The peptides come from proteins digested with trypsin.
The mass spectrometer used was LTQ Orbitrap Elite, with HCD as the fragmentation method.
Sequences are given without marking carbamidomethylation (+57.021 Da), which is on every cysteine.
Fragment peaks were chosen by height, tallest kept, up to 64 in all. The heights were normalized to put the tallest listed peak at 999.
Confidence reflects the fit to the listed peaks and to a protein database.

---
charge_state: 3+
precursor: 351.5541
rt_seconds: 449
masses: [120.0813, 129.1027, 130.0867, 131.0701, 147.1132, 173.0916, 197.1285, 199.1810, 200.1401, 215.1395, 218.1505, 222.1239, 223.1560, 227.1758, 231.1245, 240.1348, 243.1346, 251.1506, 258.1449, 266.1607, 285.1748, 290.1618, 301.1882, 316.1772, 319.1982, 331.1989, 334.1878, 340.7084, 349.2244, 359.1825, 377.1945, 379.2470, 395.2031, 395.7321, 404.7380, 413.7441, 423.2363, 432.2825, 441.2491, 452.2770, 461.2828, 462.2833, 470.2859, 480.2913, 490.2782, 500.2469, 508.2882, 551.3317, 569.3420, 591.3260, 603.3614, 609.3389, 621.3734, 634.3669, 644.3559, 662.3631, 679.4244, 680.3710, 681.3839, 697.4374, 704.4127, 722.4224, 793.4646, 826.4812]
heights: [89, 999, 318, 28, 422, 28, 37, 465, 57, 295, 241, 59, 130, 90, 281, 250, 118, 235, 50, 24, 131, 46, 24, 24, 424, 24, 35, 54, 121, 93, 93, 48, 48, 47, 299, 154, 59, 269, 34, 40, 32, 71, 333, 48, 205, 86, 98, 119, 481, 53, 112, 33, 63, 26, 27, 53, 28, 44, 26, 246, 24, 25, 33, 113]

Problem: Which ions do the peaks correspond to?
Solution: y(1) at 147.1132; y(2) at 218.1505; y(3) at 319.1982; y(4) at 432.2825; y(5) at 569.3420; y(5)^2 at 285.1748; y(6) at 697.4374; y(6)^2 at 349.2244; y(7) at 826.4812; y(7)^2 at 413.7441; y(8)^2 at 470.2859; b(2) at 227.1758; b(5) at 621.3734; y(1)-H2O at 129.1027; y(1)-NH3 at 130.0867; y(2)-H2O at 200.1401; y(3)-H2O at 301.1882; y(5)-H2O at 551.3317; y(6)-H2O at 679.4244; y(6)-NH3^2 at 340.7084; y(7)-H2O^2 at 404.7380; y(8)-H2O^2 at 461.2828; b(5)-H2O at 603.3614; a(2) at 199.1810; internal TA at 173.0916; internal IT-H2O at 197.1285; internal IT at 215.1395; internal HI-CO at 223.1560; internal EK-H2O at 240.1348; internal LE at 243.1346; internal HI at 251.1506; internal EK at 258.1449; internal KH at 266.1607; internal EKH-H2O at 377.1945; internal KHI at 379.2470; internal EKH at 395.2031; internal HITA at 423.2363; internal KHIT at 480.2913; internal LEKH at 508.2882

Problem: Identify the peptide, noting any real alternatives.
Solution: LLEKHITAK
Confidence: secure, 99%
Next best: none found

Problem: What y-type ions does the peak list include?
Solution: y1, y2, y3, y4, y5, y6, y7 and y8.

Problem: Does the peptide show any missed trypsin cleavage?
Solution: Yes: after K4 (1 in all).

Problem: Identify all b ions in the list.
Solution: b2 and b5.